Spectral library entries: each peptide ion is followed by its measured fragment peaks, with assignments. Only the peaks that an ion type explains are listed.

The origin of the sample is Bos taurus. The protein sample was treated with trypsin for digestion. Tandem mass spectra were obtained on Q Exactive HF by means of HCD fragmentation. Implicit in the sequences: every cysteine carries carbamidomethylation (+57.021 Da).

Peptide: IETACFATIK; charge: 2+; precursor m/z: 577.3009
mass=120.081, height=42 "imm. F"
mass=129.103, height=63 "y1-18"
mass=147.113, height=43 "y1"
mass=215.139, height=100 "a2"
mass=243.135, height=60 "b2"
mass=579.349, height=23 "y5"
mass=739.381, height=30 "y6"
mass=810.414, height=56 "y7"
mass=911.466, height=66 "y8"
mass=1040.505, height=31 "y9"
Assignment confidence: 99%